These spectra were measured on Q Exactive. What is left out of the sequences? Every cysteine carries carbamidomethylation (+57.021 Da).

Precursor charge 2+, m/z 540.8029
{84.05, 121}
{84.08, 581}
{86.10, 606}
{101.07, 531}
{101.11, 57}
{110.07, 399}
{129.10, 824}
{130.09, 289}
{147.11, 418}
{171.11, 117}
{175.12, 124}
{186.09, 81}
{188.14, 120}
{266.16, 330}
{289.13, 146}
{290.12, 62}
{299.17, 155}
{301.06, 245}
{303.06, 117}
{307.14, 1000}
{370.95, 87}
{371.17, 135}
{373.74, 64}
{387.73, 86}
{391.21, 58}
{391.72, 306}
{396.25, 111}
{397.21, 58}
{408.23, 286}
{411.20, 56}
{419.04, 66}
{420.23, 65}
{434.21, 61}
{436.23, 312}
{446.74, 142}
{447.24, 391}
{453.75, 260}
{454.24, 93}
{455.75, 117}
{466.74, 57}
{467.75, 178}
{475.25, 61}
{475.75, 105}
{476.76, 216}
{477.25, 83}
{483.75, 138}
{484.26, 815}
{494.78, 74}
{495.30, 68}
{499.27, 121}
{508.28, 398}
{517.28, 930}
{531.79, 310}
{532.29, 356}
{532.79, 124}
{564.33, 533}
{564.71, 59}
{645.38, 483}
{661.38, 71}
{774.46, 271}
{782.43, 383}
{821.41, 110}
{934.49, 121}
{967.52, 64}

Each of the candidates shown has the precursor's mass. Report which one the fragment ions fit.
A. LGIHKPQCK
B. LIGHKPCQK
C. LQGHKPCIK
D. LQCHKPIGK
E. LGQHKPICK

E, peptide LGQHKPICK. Matched b and y ions per candidate: 10 for A, 5 for B, 16 for C, 6 for D and 19 for E.

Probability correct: 99%
Peak assignments: 84.05 is imm. Q-NH3; 84.08 is imm. K-NH3; 86.10 is imm. L/I; 101.07 is imm. Q; 101.11 is imm. K; 110.07 is imm. H; 129.10 is y1-H2O; 130.09 is y1-NH3; 147.11 is y1; 171.11 is b2; 186.09 is int GQ; 266.16 is int HK; 289.13 is y2-H2O; 290.12 is y2-NH3; 299.17 is b3; 307.14 is y2; 371.17 is int PIC; 387.73 is b7++; 391.72 is y6++; 408.23 is a4; 420.23 is y3; 436.23 is b4; 447.24 is y7-NH3++; 455.75 is y7++; 467.75 is b8++; 475.75 is y8-NH3++; 484.26 is y8++; 499.27 is y4-H2O; 517.28 is y4; 531.79 is precursor-H2O++; 532.29 is precursor-NH3++; 532.79 is precursor-NH3++ iso1; 564.33 is b5; 645.38 is y5; 661.38 is b6; 774.46 is b7; 782.43 is y6; 934.49 is b8; 967.52 is y8